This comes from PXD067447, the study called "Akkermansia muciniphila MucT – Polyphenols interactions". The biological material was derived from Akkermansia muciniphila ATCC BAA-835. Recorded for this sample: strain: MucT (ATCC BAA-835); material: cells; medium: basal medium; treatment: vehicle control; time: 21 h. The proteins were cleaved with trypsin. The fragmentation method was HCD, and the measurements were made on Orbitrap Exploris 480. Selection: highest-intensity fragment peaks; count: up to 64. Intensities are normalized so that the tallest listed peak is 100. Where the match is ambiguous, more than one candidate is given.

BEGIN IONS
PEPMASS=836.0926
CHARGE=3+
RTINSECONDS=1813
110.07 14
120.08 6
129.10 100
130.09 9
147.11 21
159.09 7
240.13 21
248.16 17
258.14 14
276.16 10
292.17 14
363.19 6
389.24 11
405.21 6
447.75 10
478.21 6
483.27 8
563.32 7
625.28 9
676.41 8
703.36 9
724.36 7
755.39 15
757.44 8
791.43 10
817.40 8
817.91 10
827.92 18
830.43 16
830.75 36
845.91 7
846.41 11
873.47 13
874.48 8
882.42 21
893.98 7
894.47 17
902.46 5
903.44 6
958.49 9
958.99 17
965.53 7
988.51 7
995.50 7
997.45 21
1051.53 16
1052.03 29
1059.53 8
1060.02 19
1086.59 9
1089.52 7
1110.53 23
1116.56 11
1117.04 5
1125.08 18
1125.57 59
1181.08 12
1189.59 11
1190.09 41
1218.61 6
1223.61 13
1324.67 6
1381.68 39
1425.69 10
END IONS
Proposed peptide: KEFWENVRVTGTADGINAELEK
ID confidence: almost certain, 99%
Alternative assignments: none found
Mods: none | Molecular formula: C110H172N30O37 | Calculated monoisotopic mass: 2505.2500 Da | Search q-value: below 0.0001 | Protein's organism: Akkermansia muciniphila | Order not shown by the fragments: N6-T12, A13-D14, N17-E19
Fragment assignments:
y1-H2O: 129.10
y19(2+) iso1: 1052.03
b2-H2O: 240.13
y1: 147.11
y20(2+): 1125.08
y18(2+) iso1: 958.99
y19(2+): 1051.53
p-NH3(3+): 830.43
b2: 258.14
y8: 873.47
y21-NH3(2+): 1181.08
y3: 389.24
y20-NH3(2+): 1116.56
y21(2+): 1189.59
b15(2+) iso1: 846.41
b14(2+) iso1: 817.91
y2: 276.16
y1-NH3: 130.09
y18(2+): 958.49
y6: 703.36
b14(2+): 817.40
y10: 1059.53
y17(2+): 893.98
b15(2+): 845.91
b12(2+): 724.36
imm W: 159.09
b3: 405.21
imm F: 120.08
b16(2+): 902.46
Apparently also in the isolation window: YKGTLLDGTVFDDTK [z=2] - y2 248.16, b2 292.17, y3 363.19, y4 478.21, b5 563.32, y5 625.28, b7 791.43, y8 882.42, y9 997.45, y10 1110.53, y11 1223.61, y12 1324.67, y13 1381.68, b13 1425.69